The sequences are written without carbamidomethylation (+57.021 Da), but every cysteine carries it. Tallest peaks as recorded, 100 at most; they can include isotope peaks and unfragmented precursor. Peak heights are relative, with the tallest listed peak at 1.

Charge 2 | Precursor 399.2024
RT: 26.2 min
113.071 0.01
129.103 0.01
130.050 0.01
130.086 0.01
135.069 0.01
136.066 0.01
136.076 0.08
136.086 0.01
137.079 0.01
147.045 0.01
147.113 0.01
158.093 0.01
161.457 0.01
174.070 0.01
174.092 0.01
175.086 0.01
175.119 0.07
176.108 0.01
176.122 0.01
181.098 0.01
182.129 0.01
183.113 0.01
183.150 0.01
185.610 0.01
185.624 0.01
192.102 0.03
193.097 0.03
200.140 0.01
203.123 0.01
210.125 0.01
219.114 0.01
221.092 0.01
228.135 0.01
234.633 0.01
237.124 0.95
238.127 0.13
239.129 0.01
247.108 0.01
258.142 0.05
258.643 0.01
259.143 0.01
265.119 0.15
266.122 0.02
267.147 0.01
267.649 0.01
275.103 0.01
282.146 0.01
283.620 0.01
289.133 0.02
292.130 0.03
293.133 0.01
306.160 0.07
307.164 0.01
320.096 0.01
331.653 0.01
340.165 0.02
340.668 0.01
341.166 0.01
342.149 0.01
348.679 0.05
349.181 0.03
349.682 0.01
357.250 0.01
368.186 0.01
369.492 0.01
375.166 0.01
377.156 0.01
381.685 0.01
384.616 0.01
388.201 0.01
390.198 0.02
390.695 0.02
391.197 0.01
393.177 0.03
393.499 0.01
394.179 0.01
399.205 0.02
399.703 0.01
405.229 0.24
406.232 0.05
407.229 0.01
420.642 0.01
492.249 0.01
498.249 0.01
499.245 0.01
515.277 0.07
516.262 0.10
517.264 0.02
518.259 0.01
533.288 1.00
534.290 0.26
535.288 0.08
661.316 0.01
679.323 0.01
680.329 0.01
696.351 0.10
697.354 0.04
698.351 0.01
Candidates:
#1 TYQVMR (very strong, 99%)
Molecular formula: C34H56N10O10S | Source protein: Musculoskeletal embryonic nuclear protein 1 (MUSTN1, Q8IVN3) | Taxon: Homo sapiens | Order not shown by the fragments: none
Peak assignments: y4 533.29; a2 237.12; y4 isotope 534.29; y3 405.23; b2 265.12; a2 isotope 238.13; y4-NH3 516.26; y5 696.35; immonium Y 136.08; y1 175.12; y4-H2O 515.28; y2 306.16; y3 isotope 406.23; y5++ 348.68; y5 isotope 697.35; b3 393.18; internal-YQ 292.13; y5++ isotope 349.18; y4-NH3 isotope 517.26; parent++ 399.21; y5-NH3++ 340.17; b2 isotope 266.12; parent-H2O++ 390.20; y2-NH3 289.13; y4++ 267.15; parent++ isotope 399.70; a2 2nd isotope 239.13; y5-NH3++ isotope 340.67; b2-H2O 247.11; internal-QV-CO 200.14; internal-YQV 391.20; internal-QV 228.14; y2 isotope 307.16; y5 2nd isotope 698.35; y5-NH3 679.32; b3 isotope 394.18; y4++ isotope 267.65; immonium Y isotope 137.08; y5++ 2nd isotope 349.68; y1-NH3 158.09; b3-H2O 375.17; b4 492.25; y3-NH3 388.20; y1 isotope 176.12; y5-NH3 isotope 680.33; internal-YQ isotope 293.13

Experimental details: Sample species: Homo sapiens. Proteolytic enzyme: trypsin. The fragmentation method was HCD.